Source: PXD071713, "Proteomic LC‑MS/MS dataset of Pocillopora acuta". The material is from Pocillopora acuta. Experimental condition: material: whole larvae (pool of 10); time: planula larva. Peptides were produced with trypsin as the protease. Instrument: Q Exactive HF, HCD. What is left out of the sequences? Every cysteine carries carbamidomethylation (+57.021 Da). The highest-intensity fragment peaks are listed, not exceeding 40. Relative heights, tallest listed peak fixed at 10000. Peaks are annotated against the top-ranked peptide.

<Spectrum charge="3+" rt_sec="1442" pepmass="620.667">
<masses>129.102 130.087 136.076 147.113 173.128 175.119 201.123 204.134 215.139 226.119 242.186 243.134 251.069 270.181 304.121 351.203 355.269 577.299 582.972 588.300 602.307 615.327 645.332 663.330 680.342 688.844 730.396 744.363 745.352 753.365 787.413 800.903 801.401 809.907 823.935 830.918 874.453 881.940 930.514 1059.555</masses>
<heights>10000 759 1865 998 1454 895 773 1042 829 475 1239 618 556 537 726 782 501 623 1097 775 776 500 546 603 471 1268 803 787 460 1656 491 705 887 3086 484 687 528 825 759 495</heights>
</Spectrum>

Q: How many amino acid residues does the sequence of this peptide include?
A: It contains 16 residues.

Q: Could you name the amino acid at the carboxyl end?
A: The residue is lysine (K).

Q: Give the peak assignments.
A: [(147.113, "y1"), (204.134, "y2"), (351.203, "y3"), (602.307, "y5"), (730.396, "y6"), (930.514, "y8"), (1059.555, "y9"), (645.332, "y11^2"), (688.844, "y12^2"), (753.365, "y13^2"), (809.907, "y14^2"), (582.972, "y15^3"), (242.186, "b2"), (355.269, "b3"), (129.102, "y1-H2O"), (130.087, "y1-NH3"), (744.363, "y13-H2O^2"), (800.903, "y14-H2O^2"), (801.401, "y14-NH3^2"), (173.128, "internal-SL-CO"), (201.123, "internal-SL"), (215.139, "internal-LE-CO"), (243.134, "internal-LE")]

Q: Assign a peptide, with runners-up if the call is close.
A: LKLESTEESLKNHFGK (secure)